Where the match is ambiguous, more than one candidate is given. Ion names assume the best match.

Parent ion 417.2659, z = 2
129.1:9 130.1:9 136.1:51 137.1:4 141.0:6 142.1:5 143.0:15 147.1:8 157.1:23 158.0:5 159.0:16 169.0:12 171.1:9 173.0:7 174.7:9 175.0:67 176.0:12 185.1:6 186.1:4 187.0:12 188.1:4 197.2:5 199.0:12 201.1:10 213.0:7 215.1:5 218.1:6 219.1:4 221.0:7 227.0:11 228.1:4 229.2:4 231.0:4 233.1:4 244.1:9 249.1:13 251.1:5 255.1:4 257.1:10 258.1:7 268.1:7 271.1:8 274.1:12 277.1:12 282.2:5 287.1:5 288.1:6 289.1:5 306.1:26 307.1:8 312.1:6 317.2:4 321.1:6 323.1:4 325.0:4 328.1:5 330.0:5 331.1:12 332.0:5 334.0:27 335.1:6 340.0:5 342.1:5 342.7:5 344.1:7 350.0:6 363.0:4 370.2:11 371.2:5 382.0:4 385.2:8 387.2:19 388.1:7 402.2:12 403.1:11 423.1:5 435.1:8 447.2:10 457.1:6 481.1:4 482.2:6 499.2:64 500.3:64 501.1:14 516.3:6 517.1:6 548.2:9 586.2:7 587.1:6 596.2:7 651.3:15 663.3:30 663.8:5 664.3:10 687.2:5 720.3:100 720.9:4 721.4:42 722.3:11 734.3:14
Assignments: 175.0 -> y1 +R; 274.1 -> y2 +V; 387.2 -> y3 +L; 500.3 -> y4 +I; 663.3 -> y5 +Y; 720.3 -> y6 +G; 171.1 -> b2 +IG; 334.0 -> b3 +Y; 447.2 -> b4 +I; 157.1 -> y1-18; 257.1 -> y2-17; 370.2 -> y3-17; 143.0 -> a2; 306.1 -> a3; 136.1 -> Imm-Y; 388.1 -> y3 isotope
Leading candidate: IGYILVR (99%)
Chemical formula: C40H68N10O9; Monoisotopic mass: 832.5171 Da; Mass error: +0.2 ppm; Share of listed intensity explained: 41%; Species: Trichodesmium erythraeum

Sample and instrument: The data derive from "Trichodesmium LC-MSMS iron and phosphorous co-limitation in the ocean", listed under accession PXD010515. Organism of origin: Trichodesmium erythraeum IMS101. Proteolysis: trypsin. Instrument | Orbitrap Fusion. MS2 resolution: low (0.5 m/z tolerance).